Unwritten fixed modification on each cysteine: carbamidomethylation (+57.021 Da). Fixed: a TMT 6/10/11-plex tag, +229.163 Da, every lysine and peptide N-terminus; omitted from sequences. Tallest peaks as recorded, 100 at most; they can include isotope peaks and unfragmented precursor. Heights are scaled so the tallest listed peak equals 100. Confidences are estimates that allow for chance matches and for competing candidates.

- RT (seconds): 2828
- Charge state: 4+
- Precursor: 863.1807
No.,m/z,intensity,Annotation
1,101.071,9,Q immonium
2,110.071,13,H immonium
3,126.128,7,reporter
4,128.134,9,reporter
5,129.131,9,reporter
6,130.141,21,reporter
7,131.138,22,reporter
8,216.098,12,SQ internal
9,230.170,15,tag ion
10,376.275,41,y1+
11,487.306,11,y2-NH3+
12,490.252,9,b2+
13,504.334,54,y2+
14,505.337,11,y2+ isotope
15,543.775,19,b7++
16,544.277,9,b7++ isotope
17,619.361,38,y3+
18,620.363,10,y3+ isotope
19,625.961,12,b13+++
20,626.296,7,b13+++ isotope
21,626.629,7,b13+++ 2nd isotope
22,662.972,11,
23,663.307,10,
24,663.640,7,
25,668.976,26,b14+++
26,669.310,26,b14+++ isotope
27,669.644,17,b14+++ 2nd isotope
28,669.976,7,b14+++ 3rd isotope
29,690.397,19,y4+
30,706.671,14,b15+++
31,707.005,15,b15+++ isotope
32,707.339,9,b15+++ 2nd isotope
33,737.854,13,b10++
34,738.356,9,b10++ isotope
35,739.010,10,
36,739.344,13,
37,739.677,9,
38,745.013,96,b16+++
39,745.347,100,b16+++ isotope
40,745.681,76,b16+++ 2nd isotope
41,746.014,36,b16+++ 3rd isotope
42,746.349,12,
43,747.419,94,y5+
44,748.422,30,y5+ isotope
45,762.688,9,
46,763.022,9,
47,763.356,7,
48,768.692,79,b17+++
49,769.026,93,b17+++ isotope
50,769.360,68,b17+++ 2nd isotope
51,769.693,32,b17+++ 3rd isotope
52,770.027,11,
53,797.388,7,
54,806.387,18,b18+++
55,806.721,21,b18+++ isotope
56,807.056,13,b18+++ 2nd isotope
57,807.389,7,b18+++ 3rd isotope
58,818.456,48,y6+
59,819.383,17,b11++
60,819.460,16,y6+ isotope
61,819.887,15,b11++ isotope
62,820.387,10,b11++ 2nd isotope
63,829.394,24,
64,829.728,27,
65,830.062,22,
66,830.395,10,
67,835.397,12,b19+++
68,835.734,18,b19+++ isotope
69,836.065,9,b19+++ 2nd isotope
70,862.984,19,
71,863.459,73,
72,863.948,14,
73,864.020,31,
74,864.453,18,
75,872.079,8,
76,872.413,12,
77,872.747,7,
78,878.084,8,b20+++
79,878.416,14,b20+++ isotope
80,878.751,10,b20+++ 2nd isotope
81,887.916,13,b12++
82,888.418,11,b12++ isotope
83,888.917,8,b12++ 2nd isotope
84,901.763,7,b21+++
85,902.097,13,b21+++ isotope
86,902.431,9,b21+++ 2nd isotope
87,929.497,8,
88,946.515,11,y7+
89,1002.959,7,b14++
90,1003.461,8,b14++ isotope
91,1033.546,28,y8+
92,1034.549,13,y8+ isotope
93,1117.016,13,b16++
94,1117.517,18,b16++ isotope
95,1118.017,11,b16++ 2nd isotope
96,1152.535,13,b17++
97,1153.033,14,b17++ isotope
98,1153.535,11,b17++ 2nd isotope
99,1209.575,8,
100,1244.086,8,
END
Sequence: MEPLRDDMWAYHTELDALSQAGADQK
How sure: 0.99
Other possibilities: nothing close
Modified residues: only the fixed ones
Elemental formula: C144[13C]8H235N37[15N]2O48S2
Theoretical neutral mass: 3448.6797 Da
Backbone bonds with an ion: 18 of 25
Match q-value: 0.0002
Precursor neutral mass: 3448.694 Da
Stretches of unproven order: M1-E2, P3-D7, M8-A10

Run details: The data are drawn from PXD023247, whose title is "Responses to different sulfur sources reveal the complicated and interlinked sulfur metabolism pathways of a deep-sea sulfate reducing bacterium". The sample is from Oceanidesulfovibrio marinus. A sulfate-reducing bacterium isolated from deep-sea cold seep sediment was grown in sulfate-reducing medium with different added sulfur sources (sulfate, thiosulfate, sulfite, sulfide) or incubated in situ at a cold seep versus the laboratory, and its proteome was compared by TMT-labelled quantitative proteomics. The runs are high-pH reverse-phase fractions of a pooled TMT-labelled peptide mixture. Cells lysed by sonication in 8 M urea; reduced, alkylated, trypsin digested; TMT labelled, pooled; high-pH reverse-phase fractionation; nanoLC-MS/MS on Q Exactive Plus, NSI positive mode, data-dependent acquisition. The sample: run type: fraction series; strain: CS1; material: cells. Proteins were cut into peptides with trypsin. These are HCD spectra acquired on Q Exactive Plus.